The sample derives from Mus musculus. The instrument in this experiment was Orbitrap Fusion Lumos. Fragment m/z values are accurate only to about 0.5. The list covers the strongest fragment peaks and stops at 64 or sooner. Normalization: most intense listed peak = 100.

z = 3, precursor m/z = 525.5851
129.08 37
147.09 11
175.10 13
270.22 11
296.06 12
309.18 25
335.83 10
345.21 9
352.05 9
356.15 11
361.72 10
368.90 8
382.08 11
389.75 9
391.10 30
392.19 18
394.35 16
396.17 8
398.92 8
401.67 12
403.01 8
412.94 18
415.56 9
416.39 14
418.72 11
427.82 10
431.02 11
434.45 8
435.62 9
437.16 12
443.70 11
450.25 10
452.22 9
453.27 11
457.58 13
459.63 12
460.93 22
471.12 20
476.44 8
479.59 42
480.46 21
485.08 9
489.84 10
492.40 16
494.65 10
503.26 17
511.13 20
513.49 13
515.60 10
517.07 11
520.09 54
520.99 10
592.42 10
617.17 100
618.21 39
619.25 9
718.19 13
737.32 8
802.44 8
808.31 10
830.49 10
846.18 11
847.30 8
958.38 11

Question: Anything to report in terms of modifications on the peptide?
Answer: Yes. Reportable: phosphorylation on S10 and phosphorylation on S11.

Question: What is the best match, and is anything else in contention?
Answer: VIQYLAVVAS(+79.97)S(+79.97)HK
Reliability: 95%
Lower-ranked matches: none in contention

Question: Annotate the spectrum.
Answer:
- y1, 147.09
- y8, 958.38
- b5, 617.17
- b7²⁺, 394.35
- y1-H2O, 129.08
- y5²⁺ or b6²⁺, 345.21
- b9²⁺ or y8²⁺, 479.59

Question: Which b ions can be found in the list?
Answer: b5 and b7.

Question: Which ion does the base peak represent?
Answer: That peak, m/z 617.17, is b5: the first 5 residues (VIQYL), charge 1+.

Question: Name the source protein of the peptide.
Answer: Myosin-11 (Myh11, O08638), residues 191 to 203.